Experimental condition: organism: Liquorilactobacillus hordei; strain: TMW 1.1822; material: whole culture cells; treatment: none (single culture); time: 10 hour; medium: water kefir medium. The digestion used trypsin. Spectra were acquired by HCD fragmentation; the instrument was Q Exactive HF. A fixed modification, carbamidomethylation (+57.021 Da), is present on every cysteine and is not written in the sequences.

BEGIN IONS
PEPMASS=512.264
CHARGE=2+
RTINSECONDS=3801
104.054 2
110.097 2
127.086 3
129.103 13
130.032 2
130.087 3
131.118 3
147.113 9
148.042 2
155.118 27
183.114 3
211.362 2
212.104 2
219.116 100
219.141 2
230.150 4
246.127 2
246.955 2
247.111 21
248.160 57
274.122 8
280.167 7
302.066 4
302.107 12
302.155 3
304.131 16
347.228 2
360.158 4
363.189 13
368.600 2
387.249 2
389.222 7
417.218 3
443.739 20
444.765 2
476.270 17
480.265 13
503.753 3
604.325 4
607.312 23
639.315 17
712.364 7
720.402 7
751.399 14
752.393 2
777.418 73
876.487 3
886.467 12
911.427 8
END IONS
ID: M[+15.9949]VGIMLDTK
Confidence in the match: almost certain, 99%
Other possibilities: none found
Modified residues: oxidation on M1; Formula: C43H78N10O14S2; Protein match: Pyruvate kinase (BSQ49_06445, A0A3Q8CXL4); Location: 60-68; Taxon: Liquorilactobacillus hordei; Stretches of unproven order: none
Ion assignments:
mz,ion
104.054,M immonium
129.103,y1-H2O+
130.087,y1-NH3+
147.113,y1+
183.114,b2-CH4SO+
219.116,a2+
230.150,y2-H2O+
247.111,b2+
248.160,y2+
302.155,int GIM
304.131,b3+
360.158,int MLD
363.189,y3+
389.222,a4+
417.218,b4+
476.270,y4+
480.265,parent-CH4SO++
503.753,parent-NH3++
607.312,y5+
720.402,y6+
777.418,y7+
876.487,y8+